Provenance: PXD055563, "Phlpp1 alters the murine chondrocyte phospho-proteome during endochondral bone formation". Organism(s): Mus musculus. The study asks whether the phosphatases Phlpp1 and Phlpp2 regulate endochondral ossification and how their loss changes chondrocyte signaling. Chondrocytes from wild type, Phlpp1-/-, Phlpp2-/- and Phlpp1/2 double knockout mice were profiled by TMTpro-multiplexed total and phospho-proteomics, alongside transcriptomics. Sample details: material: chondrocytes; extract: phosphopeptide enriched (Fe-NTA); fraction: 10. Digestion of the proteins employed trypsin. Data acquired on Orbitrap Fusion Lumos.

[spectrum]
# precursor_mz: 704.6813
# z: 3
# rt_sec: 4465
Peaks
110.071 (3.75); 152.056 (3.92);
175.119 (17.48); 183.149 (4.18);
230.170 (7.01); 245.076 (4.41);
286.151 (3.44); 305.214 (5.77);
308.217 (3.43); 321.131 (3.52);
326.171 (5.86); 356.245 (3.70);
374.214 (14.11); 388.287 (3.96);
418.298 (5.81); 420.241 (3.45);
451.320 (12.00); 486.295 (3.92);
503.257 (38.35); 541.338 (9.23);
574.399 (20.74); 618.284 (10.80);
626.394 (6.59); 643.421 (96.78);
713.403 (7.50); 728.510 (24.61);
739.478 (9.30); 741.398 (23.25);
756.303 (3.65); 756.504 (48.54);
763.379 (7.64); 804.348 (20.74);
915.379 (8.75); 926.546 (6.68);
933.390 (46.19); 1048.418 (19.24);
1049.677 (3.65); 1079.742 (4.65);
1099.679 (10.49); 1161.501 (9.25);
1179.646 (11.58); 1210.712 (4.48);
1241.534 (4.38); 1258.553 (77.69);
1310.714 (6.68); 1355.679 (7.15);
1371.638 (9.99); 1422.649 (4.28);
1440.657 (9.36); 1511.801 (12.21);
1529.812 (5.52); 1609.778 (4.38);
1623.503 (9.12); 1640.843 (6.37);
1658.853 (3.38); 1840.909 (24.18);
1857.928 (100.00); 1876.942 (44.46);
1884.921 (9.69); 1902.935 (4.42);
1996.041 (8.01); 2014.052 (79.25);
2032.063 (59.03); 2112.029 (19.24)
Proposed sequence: (+304.21)-LRS(+79.97)IPLDEGEDEAQR - 0.99
Chemical formula: C79[13C]7H144N23[15N]2O34P
Intensity explained: 54%
Cleavages seen: 12 of 14
From protein: Cytoplasmic dynein 1 heavy chain 1 (Dync1h1, Q9JHU4)
Position in protein: 2380-2394
Protein's organism: Mus musculus
Marked peaks:
175.119,y1
374.214,y3
503.257,y4
618.284,y5
804.348,y7
933.390,y8
1048.418,y9
1161.501,y10
1258.553,y11
1371.638,y12
418.298,b1
574.399,b2
741.398,b3
1179.646,b7
1609.778,b11
286.151,y2-NH3
915.379,y8-H2O
1241.534,y11-NH3
1440.657,y13-H3PO4
643.421,b3-H3PO4
756.504,b4-H3PO4
541.338,b7-H3PO4++
1210.712,b8-H3PO4
1511.801,b11-H3PO4
1640.843,b12-H3PO4
713.403,a3
2112.029,precursor
245.076,int DE
326.171,int PLD
305.214,tag ion